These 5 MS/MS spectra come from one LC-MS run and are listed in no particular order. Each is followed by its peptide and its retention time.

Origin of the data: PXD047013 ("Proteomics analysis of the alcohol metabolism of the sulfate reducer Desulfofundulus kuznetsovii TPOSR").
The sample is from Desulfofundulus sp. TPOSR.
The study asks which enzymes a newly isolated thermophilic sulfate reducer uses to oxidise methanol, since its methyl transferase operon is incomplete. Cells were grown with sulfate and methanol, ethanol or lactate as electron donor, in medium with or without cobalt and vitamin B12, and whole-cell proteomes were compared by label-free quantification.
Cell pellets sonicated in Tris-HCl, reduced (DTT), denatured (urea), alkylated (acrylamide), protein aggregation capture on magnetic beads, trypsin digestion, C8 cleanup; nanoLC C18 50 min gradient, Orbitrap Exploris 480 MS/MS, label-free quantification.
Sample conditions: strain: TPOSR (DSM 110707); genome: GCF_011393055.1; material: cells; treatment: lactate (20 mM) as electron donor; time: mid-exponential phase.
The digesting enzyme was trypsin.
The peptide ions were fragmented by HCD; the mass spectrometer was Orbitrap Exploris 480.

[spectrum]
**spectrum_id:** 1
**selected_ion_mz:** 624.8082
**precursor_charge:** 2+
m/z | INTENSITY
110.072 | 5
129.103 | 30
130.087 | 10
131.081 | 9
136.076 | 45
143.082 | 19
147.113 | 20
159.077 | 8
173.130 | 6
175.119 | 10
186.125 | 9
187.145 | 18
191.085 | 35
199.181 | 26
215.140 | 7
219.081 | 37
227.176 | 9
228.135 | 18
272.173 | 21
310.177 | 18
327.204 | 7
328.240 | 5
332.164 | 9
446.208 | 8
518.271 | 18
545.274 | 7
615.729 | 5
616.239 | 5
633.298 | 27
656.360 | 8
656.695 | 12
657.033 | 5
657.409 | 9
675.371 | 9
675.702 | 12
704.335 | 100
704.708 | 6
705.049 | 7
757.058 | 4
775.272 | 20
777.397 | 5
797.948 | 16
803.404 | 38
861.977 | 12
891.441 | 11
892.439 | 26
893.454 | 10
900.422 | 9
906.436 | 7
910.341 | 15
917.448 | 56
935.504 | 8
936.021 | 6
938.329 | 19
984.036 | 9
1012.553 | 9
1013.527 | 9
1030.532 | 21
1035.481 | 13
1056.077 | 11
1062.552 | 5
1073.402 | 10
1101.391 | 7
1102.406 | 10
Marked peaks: y1 = 175.119; y5 = 518.271; y6 = 633.298; y7 = 704.335; y8 = 803.404; y9 = 917.448; y10 = 1030.532; b2 = 219.081; b3 = 332.164; b4 = 446.208; b5 = 545.274; y9-NH3 = 900.422; a2 = 191.085; internal-LNV = 327.204
Best hit: SMLNVADNTGAR (very strong, 99%)
Retention time: 19.0 min

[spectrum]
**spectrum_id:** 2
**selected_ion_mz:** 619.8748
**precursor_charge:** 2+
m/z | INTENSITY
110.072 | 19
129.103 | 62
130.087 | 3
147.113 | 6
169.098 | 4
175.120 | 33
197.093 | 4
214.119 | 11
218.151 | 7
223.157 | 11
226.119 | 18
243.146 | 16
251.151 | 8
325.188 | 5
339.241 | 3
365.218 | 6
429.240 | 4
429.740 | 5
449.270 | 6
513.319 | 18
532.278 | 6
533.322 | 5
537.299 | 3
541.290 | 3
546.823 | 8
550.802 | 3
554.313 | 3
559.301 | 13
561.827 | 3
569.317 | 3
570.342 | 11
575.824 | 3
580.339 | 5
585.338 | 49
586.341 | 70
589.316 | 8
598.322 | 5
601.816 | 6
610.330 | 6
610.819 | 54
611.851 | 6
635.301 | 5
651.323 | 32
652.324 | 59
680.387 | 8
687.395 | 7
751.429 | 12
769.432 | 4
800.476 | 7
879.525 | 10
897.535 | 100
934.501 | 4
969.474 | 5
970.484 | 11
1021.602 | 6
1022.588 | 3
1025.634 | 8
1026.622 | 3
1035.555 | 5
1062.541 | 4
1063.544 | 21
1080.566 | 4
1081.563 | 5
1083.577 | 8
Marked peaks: y1 = 147.113; y2 = 218.151; y3 = 365.218; y5 = 559.301; y6 = 687.395; y7 = 800.476; y8 = 897.535; y8++ = 449.270; y9 = 1025.634; y9++ = 513.319; y10++ = 570.342; b2 = 214.119; b9 = 1021.602; b10++ = 546.823; y1-H2O = 129.103; y1-NH3 = 130.087; y10-NH3++ = 561.827; b2-NH3 = 197.093; b3-NH3 = 325.188; internal-KPL = 339.241; internal-PLKGH = 533.322; internal-PLKGHF = 680.387; immonium H = 110.072
Best hit: VNKPLKGHFAK (very strong, 99%)
Retention time: 9.5 min

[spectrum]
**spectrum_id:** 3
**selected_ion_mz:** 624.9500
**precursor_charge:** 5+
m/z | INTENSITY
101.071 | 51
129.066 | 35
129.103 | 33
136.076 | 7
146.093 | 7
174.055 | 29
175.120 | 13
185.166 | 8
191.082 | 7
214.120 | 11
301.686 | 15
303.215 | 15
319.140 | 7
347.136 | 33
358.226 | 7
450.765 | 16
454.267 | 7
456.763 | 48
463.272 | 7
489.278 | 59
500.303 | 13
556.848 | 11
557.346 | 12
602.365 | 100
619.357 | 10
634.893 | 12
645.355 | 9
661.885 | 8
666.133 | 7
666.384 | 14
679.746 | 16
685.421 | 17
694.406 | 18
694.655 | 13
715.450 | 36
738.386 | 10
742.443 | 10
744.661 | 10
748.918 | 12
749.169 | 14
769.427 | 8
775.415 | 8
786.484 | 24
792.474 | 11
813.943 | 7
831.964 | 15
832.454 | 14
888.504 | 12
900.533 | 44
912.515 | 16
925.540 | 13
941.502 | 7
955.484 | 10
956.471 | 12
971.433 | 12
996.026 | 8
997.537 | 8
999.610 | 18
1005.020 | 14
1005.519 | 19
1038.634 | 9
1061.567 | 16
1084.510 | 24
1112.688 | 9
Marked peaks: y1 = 175.120; y2 = 303.215; y4 = 489.278; y5 = 602.365; y5++ = 301.686; y6 = 715.450; y6++ = 358.226; y7 = 786.484; y8 = 900.533; y8++ = 450.765; y9 = 999.610; y9++ = 500.303; y10 = 1112.688; y10++ = 556.848; y12++ = 634.893; y13++ = 685.421; y15++ = 792.474; y19+++ = 679.746; y26+++ = 925.540; b2 = 129.066; b3 = 347.136; b9 = 971.433; b10 = 1084.510; b18++ = 955.484; b19++ = 1005.020; b20++ = 1061.567; b19-H2O++ = 996.026; a2 = 101.071; a3 = 319.140; internal-VN = 214.120; internal-PVEK = 454.267; y10++ 13C = 557.346; b19++ 13C = 1005.519
Best hit: GAW(diox)LSTHGELPVEKTLTGVLVNAIIGEKR (strong, 90%)
Retention time: 44.1 min

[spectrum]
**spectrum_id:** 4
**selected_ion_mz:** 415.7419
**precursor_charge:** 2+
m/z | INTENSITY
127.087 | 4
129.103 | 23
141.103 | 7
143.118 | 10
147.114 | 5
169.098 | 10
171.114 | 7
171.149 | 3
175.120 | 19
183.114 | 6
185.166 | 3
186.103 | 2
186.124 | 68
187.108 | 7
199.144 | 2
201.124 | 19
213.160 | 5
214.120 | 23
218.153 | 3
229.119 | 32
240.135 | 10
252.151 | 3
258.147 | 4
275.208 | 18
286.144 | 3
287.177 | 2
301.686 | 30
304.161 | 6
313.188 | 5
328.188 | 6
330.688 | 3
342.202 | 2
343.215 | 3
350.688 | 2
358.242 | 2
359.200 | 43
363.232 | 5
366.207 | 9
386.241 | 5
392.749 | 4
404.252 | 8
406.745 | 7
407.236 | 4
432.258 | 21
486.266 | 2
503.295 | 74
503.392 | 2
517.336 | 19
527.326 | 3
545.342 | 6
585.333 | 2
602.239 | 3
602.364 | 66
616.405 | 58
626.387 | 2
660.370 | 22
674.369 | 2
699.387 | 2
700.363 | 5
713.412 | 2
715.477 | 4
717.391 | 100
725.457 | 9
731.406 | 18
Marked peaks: y1 = 175.120; y2 = 304.161; y3 = 432.258; y4 = 503.295; y4++ = 252.151; y5 = 602.364; y5++ = 301.686; y6 = 717.391; y6++ = 359.200; b2 = 229.119; b3 = 328.188; b5 = 527.326; y4-NH3 = 486.266; y5-NH3 = 585.333; y6-H2O = 699.387; y6-NH3 = 700.363; y6-NH3++ = 350.688; a2 = 201.124; internal-VA-CO = 143.118; internal-VA = 171.114; internal-KE-H2O = 240.135; internal-KE = 258.147
Best hit: IDVAKER (very strong, 99%)
Retention time: 8.4 min

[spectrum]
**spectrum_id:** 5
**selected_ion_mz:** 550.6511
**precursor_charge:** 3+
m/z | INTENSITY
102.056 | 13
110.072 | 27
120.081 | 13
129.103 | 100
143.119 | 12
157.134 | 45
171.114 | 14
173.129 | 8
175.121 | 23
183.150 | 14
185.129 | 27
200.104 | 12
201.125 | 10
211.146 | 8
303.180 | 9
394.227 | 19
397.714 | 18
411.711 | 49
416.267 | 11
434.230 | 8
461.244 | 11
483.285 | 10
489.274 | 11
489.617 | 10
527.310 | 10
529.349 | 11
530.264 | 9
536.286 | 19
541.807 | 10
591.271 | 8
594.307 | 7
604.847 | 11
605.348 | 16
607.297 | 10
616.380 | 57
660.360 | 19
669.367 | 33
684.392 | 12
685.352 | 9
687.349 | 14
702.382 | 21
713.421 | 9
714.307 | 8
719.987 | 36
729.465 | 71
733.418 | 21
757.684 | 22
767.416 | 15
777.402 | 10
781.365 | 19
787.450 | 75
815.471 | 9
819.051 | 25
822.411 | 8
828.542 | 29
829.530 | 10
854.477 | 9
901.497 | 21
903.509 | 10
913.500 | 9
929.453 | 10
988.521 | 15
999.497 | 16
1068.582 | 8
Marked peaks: y1 = 175.121; y3 = 303.180; y4 = 416.267; y5 = 529.349; y6 = 616.380; y7 = 729.465; y8 = 828.542; y12++ = 604.847; y13++ = 669.367; y14++ = 733.418; b2 = 185.129; b7 = 685.352; b8 = 822.411; b8++ = 411.711; b9++ = 461.244; y13-H2O++ = 660.360; a2 = 157.134; immonium E = 102.056; immonium H = 110.072; y12++ 13C = 605.348
Best hit: ALKEAGN(deam)HVISIIGAR (strong, 95%)
Retention time: 21.3 min